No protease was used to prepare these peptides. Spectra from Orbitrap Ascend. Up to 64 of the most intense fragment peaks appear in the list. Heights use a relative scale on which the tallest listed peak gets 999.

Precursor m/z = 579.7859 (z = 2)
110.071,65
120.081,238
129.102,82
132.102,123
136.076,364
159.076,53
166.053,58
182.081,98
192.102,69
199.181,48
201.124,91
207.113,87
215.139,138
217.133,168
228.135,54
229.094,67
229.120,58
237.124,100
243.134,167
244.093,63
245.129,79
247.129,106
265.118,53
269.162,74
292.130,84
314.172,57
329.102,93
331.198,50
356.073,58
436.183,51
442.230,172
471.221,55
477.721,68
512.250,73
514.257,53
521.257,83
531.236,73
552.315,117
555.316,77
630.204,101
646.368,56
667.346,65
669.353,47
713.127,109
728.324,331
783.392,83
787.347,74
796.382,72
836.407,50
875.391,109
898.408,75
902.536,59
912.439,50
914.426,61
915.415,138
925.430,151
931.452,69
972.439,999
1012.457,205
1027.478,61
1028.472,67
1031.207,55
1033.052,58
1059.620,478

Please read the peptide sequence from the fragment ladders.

Precursor neutral mass is 1157.557 Da (m/z 579.7859, charge state 2+).

b ions read from the N-terminal end; the starting point is a proton (1.007):
b2 243.134: +242.127 = perhaps E + L/I, or K + N (order unknown)
b3 314.172: +71.038 = A
b4 442.230: +128.058 = Q
b5 555.316: +113.086 = L/I
b6 669.353: +114.037 = N
b7 783.392: +114.039 = N
b8 912.439: +129.047 = E
b9 1027.478: +115.039 = D
Subtracting water and the last b ion from MH+: 113.08 = L/I

That gives (242.127 Da)AQLNNEDL; these steps do not settle the rest. Each L may be isoleucine.

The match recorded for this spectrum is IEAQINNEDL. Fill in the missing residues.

Gap 242.127 -> IE (242.127)
Peptide mass: 1157.556 Da (calculated).

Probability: 0.99
Explained peaks:
132.102 y1 +L
247.129 y2 +D
243.134 b2 +IE
314.172 b3 +A
442.230 b4 +Q
555.316 b5 +I
669.353 b6 +N
783.392 b7 +N
912.439 b8 +E
1027.478 b9 +D
229.120 y2-H2O
1028.472 y9-NH3
215.139 a2